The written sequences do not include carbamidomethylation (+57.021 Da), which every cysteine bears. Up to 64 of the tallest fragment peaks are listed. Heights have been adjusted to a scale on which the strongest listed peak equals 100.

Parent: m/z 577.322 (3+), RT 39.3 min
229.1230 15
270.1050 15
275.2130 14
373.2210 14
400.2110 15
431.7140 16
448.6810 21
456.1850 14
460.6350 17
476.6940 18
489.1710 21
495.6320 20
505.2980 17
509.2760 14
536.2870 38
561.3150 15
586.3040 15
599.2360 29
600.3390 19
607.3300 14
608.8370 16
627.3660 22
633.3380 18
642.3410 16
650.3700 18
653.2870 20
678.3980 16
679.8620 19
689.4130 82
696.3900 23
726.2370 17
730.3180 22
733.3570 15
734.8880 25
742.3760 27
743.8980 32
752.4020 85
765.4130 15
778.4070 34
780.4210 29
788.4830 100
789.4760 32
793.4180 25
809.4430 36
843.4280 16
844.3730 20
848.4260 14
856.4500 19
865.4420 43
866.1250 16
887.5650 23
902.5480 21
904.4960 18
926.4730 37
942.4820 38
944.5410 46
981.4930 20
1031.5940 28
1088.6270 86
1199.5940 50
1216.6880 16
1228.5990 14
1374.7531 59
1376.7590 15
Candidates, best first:
1) LLEGTQGSGVVLAETKK (0.99)
Modifications: none
Calculated monoisotopic mass: 1728.9622 Da
Backbone bonds with an ion: 10 of 16
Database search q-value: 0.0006
Order taken from the database: G4-T5, S8-G9, L12-A13, E14-T15
Identified fragments:
275.2130,y2+
505.2980,y4+
600.3390,y12-NH3++
608.8370,y12++
642.3410,b6+
650.3700,y13-H2O++
689.4130,y6+
743.8980,y15-NH3++
752.4020,y15++
788.4830,y7+
843.4280,b9+
887.5650,y8+
942.4820,b10+
1031.5940,y10+
1088.6270,y11+
1216.6880,y12+
1374.7531,y14+

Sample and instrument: Proteolysis was carried out with trypsin. These spectra were measured on timsTOF Pro.